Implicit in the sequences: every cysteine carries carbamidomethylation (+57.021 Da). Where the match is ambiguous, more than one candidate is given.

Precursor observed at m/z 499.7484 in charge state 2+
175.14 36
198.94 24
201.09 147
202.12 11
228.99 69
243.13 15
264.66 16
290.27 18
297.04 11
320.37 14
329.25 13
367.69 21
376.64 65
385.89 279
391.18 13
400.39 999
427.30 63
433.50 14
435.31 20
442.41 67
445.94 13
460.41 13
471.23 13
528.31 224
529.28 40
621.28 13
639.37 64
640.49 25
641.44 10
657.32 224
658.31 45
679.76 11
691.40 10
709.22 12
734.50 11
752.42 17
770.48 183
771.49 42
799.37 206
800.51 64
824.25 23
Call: DILQ(deam)THDR
Conf.: secure, 99%
Also possible: none
Mods: deamidation on Q4; Molecular formula: C41H67N13O16; Mass error: -0.6 ppm; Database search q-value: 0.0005; Protein match: Chemotaxis protein CheA (cheA, P29072); Residues: 572-579
Peak assignments: y1 at 175.14; y3 at 427.30; y4 at 528.31; y5 at 657.32; y6 at 770.48; y6 2+ at 385.89; y7 2+ at 442.41; b2 at 228.99; b7 at 824.25; y5-H2O at 639.37; a2 at 201.09; y4 M+1 at 529.28; y5-H2O M+1 at 640.49; y5 M+1 at 658.31; y6 M+1 at 771.49

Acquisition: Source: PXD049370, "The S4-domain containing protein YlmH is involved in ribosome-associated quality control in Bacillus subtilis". Source species: Bacillus subtilis subsp. subtilis str. 168. Sample conditions: strain: 168; material: cells; medium: LB; extract: anti-FLAG affinity pull-down, in-gel tryptic digest. Proteolytic enzyme: trypsin. Tandem mass spectra were obtained on Q Exactive Plus. Expect fragment mass errors of up to 0.5 m/z.